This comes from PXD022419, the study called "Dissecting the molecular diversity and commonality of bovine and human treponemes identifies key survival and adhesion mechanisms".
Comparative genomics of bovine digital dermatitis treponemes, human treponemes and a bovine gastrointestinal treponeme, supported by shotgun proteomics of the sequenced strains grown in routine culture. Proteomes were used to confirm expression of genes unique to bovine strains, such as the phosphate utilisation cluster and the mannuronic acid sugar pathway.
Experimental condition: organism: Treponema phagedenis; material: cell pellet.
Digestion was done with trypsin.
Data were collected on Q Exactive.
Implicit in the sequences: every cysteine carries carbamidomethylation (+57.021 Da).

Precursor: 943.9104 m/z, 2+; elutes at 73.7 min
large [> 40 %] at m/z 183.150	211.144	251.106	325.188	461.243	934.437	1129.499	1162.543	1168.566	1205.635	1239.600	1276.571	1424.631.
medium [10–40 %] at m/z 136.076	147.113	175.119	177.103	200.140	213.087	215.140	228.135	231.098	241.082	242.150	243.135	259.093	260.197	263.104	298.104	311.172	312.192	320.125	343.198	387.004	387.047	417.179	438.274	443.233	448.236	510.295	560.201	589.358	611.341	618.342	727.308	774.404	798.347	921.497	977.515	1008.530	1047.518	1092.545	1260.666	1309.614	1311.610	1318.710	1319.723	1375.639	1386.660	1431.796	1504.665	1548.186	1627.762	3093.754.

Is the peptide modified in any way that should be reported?
No modification to report.

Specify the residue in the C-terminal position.
Lysine (K).

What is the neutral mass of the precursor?
1885.806 Da, calculated as (m/z − 1.00728) × 2.

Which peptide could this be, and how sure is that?
EEGFDFDICYTSYLK 0.99

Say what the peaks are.
y7 934.437
y9 1162.543
y11 1424.631
y8 1047.518
b2-H2O 241.082
y5 611.341
internal GFD 320.125
y6 774.404
y10 1309.614
b5-H2O 560.201
y1 147.113
Y immonium 136.076
b3-H2O 298.104
a2 231.098
b2 259.093
y4 510.295
y2 260.197
Further peaks fit a co-eluting peptide: AVNSEFACSGFVAVCIR (2+, m/z 943.96): y1 175.119, y3 448.236, y5 618.342, y8 921.497, y9 1008.530, y10 1168.566, y11 1239.600, y12 1386.660